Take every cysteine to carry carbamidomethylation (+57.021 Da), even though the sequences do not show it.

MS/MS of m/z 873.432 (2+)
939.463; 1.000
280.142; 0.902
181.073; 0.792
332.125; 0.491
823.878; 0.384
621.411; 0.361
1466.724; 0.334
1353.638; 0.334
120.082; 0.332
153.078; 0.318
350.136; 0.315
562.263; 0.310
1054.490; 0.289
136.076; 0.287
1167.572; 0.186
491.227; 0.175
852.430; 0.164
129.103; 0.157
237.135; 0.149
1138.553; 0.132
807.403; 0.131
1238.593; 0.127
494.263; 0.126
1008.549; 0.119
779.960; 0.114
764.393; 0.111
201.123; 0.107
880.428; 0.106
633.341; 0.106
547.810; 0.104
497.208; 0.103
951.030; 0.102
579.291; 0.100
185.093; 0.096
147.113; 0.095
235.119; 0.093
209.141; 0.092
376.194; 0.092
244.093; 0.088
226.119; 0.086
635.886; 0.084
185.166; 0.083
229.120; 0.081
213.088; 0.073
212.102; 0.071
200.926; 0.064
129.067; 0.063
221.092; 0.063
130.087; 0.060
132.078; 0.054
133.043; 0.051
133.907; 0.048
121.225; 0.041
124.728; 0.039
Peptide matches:
1. (carb)-HVLDALDPNAYEAFK (0.99)
Modifications: carbamylation on the N-terminus; Monoisotopic mass: 1744.8420 Da; Matched intensity: 57%; From protein: DNA ligase 3 (LIG3, P49916); Position in protein: 428-442; Precursor neutral mass: 1744.849 Da
Assigned peaks: 120.08 -> immonium F, 129.10 -> y1-H2O, 130.09 -> y1-NH3, 136.08 -> immonium Y, 147.11 -> y1, 153.08 -> a1, 181.07 -> b1, 185.09 -> internal DP-CO, 201.12 -> internal LD-CO, 212.10 -> internal PN, 213.09 -> internal DP, 229.12 -> internal LD, 280.14 -> b2, 494.26 -> y4, 579.29 -> b5, 807.40 -> b7, 939.46 -> y8, 1054.49 -> y9, 1167.57 -> y10, 1353.64 -> y12, 1466.72 -> y13

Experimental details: Sample organism: Homo sapiens. Sample conditions: treatment: SP1 motif DNA; method: label-free; reduction/alkylation: DTT and iodoacetamide. Proteolysis: trypsin. The method of fragmentation was HCD.